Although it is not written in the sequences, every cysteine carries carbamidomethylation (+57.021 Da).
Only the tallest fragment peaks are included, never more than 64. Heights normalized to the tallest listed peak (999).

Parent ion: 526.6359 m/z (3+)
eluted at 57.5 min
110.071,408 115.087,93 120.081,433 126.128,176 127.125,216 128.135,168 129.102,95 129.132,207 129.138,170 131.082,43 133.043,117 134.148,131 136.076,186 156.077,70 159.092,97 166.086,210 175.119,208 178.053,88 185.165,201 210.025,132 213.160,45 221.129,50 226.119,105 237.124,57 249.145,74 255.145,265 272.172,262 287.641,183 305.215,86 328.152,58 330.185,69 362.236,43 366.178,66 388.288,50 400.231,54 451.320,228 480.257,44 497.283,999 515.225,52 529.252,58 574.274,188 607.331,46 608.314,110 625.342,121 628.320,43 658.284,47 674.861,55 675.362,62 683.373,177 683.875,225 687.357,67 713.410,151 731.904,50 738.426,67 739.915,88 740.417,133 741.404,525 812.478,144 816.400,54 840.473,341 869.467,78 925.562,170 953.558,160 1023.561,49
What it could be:
1. VLWRGEVLQPQPR | 99%
Mods: none; Elemental formula: C72H116N22O18; Precursor mass error: +1.3 ppm; Cleavages seen: 10 of 12; Source protein: Catechol O-methyltransferase domain-containing protein 1 (Comtd1, Q8BIG7); Residues: 213-225; Residues whose order the peaks leave open: W3-R4, G5-E6
Assigned peaks: 159.092 is immonium W; 175.119 is y1; 185.165 is a2; 213.160 is b2; 226.119 is int(QP); 249.145 is y4 2+; 255.145 is y2-NH3; 272.172 is y2; 400.231 is y3; 480.257 is y4-NH3; 497.283 is y4; 529.252 is int(WRGE); 608.314 is y5-NH3; 625.342 is y5; 674.861 is y11-NH3 2+; 675.362 is y11-NH3 2+ isotope; 683.373 is y11 2+; 683.875 is y11 2+ isotope; 713.410 is a6; 738.426 is y6; 739.915 is y12 2+; 740.417 is y12 2+ isotope; 741.404 is b6; 812.478 is a7; 840.473 is b7; 925.562 is a8; 953.558 is b8; 1023.561 is y9

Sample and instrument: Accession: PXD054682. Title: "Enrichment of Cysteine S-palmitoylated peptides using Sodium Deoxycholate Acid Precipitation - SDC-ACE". The study's record names Acyrthosiphon pisum and Mus musculus. The sample: material: tissue membrane protein fraction (pooled TMT mix of six tissues); tmt channels: kidney, heart, brain, liver, brown adipose tissue, white adipose tissue (2 replicates each), tissue mixture; extract: SDC-ACE enriched de-palmitoylated peptides; method: TMTpro labelling, high pH RP fractionation, Orbitrap Exploris 480, HCD; fraction: high pH fraction 03. The peptides result from digestion with trypsin. Fragmentation method: HCD.